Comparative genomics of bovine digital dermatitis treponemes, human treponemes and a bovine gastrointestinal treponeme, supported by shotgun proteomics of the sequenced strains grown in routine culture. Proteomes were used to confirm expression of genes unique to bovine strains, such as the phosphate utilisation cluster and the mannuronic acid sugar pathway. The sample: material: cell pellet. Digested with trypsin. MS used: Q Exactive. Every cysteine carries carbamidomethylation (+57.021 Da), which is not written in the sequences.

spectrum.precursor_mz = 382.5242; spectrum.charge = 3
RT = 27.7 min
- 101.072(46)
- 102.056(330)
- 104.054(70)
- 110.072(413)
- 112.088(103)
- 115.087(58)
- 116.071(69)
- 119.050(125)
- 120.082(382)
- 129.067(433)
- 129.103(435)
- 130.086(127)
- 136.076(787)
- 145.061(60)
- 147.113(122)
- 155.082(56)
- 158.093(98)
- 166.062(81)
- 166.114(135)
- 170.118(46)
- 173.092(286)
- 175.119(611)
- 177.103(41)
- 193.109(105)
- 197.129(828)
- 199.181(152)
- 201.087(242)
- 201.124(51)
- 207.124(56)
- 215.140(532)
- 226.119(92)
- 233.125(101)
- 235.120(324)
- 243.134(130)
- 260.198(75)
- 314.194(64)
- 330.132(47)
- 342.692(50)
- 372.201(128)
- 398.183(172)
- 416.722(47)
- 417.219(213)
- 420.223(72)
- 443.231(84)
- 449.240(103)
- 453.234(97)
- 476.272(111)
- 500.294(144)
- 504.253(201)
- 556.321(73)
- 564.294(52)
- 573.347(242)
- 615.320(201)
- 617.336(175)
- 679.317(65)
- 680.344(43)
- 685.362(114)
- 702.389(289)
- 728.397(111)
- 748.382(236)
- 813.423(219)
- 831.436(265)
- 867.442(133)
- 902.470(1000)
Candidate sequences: {"YPHMLSGGQR": "confident, 99%"}
Theoretical neutral mass: 1144.5448 Da
Explained intensity: 26%
Bond coverage: 5 of 9
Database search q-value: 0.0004
Precursor neutral mass: 1144.551 Da
Residues whose order the peaks leave open: Y1-H3, G7-Q9
Peak identities: 101.072 imm(Q), 104.054 imm(M), 110.072 imm(H), 112.088 imm(R-NH3), 136.076 imm(Y), 158.093 y1-NH3, 175.119 y1, 233.125 a2, 398.183 b3, 417.219 y4, 504.253 y5, 617.336 y6, 748.382 y7